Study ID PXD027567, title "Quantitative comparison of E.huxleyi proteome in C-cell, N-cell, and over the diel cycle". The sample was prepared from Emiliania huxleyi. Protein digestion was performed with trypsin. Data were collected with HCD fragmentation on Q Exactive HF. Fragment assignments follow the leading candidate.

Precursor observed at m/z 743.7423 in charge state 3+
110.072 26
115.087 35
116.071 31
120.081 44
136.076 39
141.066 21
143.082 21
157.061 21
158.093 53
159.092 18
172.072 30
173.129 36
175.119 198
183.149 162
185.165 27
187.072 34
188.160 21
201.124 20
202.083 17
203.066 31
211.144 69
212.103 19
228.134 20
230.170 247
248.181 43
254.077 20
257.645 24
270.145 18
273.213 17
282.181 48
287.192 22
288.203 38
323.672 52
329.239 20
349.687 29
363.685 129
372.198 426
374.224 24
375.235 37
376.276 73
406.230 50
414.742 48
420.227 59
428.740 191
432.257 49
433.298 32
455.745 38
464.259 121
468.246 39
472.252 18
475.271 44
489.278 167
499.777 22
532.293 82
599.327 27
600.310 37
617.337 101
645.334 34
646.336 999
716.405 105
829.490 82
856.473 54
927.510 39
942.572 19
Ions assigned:
y(1)	175.12
y(2)	288.20
y(3)	375.24
y(4)	432.26
y(5)	489.28
y(6)	617.34
y(7)	716.41
y(8)	829.49
y(9)	942.57
b(1)	287.19
b(2)	374.22
b(3)	475.27
b(4)	532.29
b(5)	646.34
b(7)	856.47
b(8)	927.51
y(1)-NH3	158.09
y(5)-NH3	472.25
y(6)-H2O	599.33
y(6)-NH3	600.31
int. AA-CO	115.09
int. AA	143.08
int. GN	172.07
int. SI-CO	173.13
int. PL-CO	183.15
int. AD	187.07
int. SI	201.12
int. GGS	202.08
int. DS	203.07
int. PL	211.14
int. NP	212.10
int. VQ	228.13
int. PLA	282.18
int. PLAAD	468.25
whole tag	230.17
Candidate: (+229.16)-GSTGNPLAADSSILVQGGSLR
Conf.: almost certain
Other candidates: none found
Calculated monoisotopic mass: 2228.1964 Da; Mass error: +3.9 ppm; Explained intensity: 64%; Bonds covered: 16 of 20; Neutral mass: 2228.205 Da; Order taken from the database: P6-L7, A9-S12